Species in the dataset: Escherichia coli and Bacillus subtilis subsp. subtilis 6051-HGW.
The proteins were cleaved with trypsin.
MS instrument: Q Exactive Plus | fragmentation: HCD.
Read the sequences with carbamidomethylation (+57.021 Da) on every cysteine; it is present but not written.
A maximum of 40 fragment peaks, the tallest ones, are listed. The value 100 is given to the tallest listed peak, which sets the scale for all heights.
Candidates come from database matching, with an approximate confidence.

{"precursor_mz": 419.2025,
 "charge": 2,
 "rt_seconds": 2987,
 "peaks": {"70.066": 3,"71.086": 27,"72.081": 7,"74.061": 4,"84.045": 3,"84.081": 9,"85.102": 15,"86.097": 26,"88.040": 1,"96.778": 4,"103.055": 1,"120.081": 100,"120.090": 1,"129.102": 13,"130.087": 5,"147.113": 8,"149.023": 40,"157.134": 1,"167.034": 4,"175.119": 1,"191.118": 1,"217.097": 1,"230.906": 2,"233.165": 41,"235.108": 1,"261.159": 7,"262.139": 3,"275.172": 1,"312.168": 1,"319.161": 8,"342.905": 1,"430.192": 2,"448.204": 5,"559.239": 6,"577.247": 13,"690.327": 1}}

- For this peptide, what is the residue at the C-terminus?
  K (lysine).

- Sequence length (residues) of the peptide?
  Length: 7 residues.

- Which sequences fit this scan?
  FLEEGDK (firm, 99%)

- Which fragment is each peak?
  147.113 -> y1, 262.139 -> y2, 319.161 -> y3, 448.204 -> y4, 577.247 -> y5, 690.327 -> y6, 261.159 -> b2, 129.102 -> y1-H2O, 130.087 -> y1-NH3, 430.192 -> y4-H2O, 559.239 -> y5-H2O, 233.165 -> a2, 84.045 -> immonium E-H2O, 84.081 -> immonium K-NH3, 86.097 -> immonium L/I, 88.040 -> immonium D, 120.081 -> immonium F

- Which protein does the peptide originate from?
  Translation initiation factor IF-3 (infC, P0A709, Escherichia coli), residues 117 to 123.

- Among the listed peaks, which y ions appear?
  y1, y2, y3, y4, y5 and y6.

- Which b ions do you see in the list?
  b2.

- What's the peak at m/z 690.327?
  It is y6 at m/z 690.327: the last 6 residues (LEEGDK), charge 1+.